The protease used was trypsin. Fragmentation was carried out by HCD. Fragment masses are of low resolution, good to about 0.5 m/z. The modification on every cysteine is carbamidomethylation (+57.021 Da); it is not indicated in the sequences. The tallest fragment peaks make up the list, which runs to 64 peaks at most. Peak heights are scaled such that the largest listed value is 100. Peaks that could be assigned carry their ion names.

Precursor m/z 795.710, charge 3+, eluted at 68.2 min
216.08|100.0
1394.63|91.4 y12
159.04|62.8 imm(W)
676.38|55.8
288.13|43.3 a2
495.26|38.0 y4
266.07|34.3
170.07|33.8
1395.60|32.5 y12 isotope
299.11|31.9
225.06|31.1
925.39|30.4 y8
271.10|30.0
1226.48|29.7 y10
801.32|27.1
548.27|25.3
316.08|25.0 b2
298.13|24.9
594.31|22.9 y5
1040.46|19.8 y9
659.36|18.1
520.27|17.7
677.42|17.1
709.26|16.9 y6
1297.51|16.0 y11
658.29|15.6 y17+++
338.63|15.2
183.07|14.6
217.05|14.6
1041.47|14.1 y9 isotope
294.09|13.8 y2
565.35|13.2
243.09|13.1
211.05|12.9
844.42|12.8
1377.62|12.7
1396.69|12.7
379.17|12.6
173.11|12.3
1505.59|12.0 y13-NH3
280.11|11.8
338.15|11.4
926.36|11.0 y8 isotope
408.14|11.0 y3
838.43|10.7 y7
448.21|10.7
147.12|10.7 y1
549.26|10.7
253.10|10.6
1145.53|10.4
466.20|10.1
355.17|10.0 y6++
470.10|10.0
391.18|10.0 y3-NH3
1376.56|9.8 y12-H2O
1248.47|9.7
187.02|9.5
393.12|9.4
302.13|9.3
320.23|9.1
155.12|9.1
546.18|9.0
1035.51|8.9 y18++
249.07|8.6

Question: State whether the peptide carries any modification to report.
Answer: Nope.

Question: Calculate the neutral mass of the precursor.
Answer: A neutral mass of 2384.108 Da follows from (m/z − 1.00728) × 3.

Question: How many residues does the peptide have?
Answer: Number of residues: 20.

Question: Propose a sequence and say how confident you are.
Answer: {"WEPLSIHQPAWDSEDVSNFK": "99%"}

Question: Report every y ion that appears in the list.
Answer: y1, y2, y3, y4, y5, y6, y7, y8, y9, y10, y11, y12, y17 and y18.

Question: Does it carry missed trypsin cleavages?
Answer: None were missed.